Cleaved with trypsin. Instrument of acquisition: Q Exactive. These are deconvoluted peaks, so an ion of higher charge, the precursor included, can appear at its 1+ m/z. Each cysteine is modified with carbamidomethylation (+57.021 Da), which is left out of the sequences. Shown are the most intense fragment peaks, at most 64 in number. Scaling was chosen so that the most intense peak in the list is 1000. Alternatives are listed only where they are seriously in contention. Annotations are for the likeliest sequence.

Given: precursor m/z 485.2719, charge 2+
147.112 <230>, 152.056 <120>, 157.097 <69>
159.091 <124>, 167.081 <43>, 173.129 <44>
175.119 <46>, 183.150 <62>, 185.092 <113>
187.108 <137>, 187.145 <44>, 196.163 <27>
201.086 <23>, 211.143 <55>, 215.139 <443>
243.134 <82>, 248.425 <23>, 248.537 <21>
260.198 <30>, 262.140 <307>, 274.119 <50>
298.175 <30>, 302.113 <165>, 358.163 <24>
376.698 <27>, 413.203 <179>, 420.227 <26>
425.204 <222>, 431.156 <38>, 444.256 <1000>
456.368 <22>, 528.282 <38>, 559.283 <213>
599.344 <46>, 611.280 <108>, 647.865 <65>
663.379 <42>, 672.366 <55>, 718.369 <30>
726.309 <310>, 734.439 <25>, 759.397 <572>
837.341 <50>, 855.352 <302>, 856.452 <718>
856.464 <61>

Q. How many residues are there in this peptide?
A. Its length is 9 residues.

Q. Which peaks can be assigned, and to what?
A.
175.119,y1 +R
444.256,y4 +PAT
559.283,y5 +D
672.366,y6 +I
759.397,y7 +S
856.452,y8 +P
211.143,b2 +LP
298.175,b3 +S
183.150,a2
157.097,int(PS-CO)
167.081,int(PS-H2O)
185.092,int(PS)
413.203,int(PSID)

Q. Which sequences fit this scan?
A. LPSIDPATR (confidence 99%)

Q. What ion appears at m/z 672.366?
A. What appears at m/z 672.366 is y6, namely the last 6 residues (IDPATR), charge 1+.

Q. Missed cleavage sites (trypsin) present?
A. None.